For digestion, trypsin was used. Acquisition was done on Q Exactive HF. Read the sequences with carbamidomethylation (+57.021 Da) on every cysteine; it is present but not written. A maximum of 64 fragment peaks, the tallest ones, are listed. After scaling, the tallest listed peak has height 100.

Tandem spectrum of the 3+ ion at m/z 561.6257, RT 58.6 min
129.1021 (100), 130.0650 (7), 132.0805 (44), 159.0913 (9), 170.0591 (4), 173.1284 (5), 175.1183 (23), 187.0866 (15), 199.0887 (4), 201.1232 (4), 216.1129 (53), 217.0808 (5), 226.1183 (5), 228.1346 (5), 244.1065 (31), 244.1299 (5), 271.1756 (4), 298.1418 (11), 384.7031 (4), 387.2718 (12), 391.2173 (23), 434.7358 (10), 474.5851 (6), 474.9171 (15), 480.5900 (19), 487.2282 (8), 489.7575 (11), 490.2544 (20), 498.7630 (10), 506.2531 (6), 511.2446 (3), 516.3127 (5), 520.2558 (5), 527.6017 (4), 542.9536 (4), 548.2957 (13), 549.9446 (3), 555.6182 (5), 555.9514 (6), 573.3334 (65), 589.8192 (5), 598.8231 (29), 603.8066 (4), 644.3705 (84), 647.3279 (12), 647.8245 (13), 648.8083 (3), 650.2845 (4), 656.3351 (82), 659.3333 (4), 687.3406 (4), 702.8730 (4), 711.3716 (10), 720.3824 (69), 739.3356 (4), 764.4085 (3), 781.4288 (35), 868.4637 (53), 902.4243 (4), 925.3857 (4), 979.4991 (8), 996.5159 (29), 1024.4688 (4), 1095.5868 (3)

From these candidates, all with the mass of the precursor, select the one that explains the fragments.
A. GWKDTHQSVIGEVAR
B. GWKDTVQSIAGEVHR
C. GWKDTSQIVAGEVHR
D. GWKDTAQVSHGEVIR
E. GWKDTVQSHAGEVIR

Option: E; peptide: GWKDTVQSHAGEVIR.

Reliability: confident, 99%
Peak annotations: 644.3705: y6, 656.3351: y12²⁺, 720.3824: y13²⁺, 573.3334: y5, 216.1129: a2, 868.4637: y8, 781.4288: y7, 244.1065: b2, 598.8231: y11²⁺, 996.5159: y9, 391.2173: y7²⁺, 175.1183: y1, 490.2544: y9-NH3²⁺, 480.5900: y13³⁺, 647.8245: y12-NH3²⁺, 548.2957: y10²⁺, 647.3279: y12-H2O²⁺, 387.2718: y3, 489.7575: y9-H2O²⁺, 498.7630: y9²⁺, 434.7358: y8²⁺, 711.3716: y13-H2O²⁺, 159.0913: immonium W, 979.4991: y9-NH3, 487.2282: b4, 555.9514: precursor-NH3³⁺, 516.3127: y4, 589.8192: y11-H2O²⁺, 555.6182: precursor-H2O³⁺, 173.1284: int(TV-CO), 217.0808: int(DT), 228.1346: int(VQ), 244.1299: int(KD), 520.2558: b9²⁺, 902.4243: b8, 271.1756: y2-NH3, 687.3406: b6, 201.1232: int(TV), 648.8083: b12²⁺, 511.2446: b9-H2O²⁺, 764.4085: y7-NH3, 1095.5868: y10